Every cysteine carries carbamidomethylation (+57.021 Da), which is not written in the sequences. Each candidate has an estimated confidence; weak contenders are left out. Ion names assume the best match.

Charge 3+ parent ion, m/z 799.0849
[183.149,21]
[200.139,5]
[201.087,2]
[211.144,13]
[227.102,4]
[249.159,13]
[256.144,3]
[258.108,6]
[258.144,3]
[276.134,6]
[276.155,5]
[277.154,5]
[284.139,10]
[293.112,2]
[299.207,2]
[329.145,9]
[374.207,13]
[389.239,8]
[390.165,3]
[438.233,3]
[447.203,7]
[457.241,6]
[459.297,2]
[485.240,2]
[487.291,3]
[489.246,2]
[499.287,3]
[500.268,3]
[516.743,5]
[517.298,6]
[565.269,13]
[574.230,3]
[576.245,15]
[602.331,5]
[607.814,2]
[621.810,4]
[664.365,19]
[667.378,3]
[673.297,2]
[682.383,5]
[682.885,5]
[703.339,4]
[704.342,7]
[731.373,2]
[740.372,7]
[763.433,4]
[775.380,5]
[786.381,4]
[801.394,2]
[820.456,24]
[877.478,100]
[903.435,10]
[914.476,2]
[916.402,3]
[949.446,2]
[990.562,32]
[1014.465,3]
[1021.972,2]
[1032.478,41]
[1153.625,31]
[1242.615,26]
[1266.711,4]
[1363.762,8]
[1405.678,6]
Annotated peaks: 877.478 y8 | 1032.478 b9 | 990.562 y9 | 1153.625 y10 | 1242.615 b11 | 820.456 y7 | 183.149 internal PI-CO | 664.365 y5 | 576.245 internal PWYE | 211.144 internal PI | 374.207 internal PIY | 565.269 b10^2 | 249.159 internal IY-CO | 284.139 internal PW | 903.435 b8 | 329.145 b4 | 389.239 y3 | 1363.762 y12 | 740.372 b7 | 447.203 internal PWY | 517.298 y4 | 457.241 b5 | 1405.678 b12 | 276.134 internal FQ | 258.108 b3 | 200.139 internal AK | 277.154 internal IY | 516.743 b9^2 | 682.885 y12^2 13C | 682.383 y12^2 | 276.155 y2 | 786.381 internal PWYEPI | 227.102 internal EP | 763.433 y6 | 703.339 b12^2 | 621.810 b11^2 | 1266.711 y11 | 258.144 y2-H2O | 500.268 y4-NH3 | 256.144 internal PW-CO | 499.287 y4-H2O | 487.291 internal PIYL | 390.165 internal YEP | 1014.465 b9-H2O | 293.112 internal YE | 673.297 internal PWYEP | 201.087 internal AE
Rank 1: GAEAKPWYEPIYLGGVFQLEK (99%)
Formula: C115H167N25O31
Monoisotopic mass: 2394.2260 Da
Precursor error: +2.9 ppm
Backbone bonds with an ion: 16 of 20
Protein match: Tumor necrosis factor (TNF, P01375)
Protein positions: 184-204
Observed mass: 2394.233 Da
Order not fixed by the main ion series: G1-E3, P6-W7, E20-K21

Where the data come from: Source species: Homo sapiens. Fragmentation: HCD.